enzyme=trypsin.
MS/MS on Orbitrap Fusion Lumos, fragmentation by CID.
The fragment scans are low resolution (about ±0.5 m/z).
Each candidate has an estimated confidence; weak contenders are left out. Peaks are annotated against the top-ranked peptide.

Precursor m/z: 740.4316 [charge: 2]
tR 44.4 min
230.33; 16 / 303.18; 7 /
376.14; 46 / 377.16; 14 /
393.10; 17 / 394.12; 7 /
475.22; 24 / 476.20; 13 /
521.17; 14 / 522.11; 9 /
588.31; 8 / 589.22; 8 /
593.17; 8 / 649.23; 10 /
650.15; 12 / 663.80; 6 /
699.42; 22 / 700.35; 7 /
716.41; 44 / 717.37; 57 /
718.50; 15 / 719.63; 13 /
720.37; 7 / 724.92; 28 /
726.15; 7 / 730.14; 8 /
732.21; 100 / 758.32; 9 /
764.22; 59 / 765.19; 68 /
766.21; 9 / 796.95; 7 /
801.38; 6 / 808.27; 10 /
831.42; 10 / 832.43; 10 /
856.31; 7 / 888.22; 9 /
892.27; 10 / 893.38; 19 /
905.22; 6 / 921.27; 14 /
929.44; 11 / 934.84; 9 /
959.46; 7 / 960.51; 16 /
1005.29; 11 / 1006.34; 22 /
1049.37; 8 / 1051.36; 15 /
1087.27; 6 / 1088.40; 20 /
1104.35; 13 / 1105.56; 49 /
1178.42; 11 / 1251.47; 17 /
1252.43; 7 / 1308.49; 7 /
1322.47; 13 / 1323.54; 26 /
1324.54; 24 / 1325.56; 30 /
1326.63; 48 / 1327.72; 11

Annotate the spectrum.
y1 (376.14) | y2 (475.22) | y3 (588.31) | y4 (716.41) | y5 (831.42) | y6 (959.46) | b1 (393.10) | b2 (521.17) | b3 (649.23) | b4 (764.22) | b5 (892.27) | b6 (1005.29) | b7 (1104.35) | parent-NH3^2+ (732.21) | y1 M+1 (377.16)

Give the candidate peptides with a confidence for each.
[TMT6plex]-YQQDQIVK[TMT6plex], probability 85% or [TMT6plex]-YQQDQLVK[TMT6plex], probability 15%
The I/L forms fit the peaks equally well.

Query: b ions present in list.
b1, b2, b3, b4, b5, b6 and b7.

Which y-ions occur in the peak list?
y1, y2, y3, y4, y5 and y6.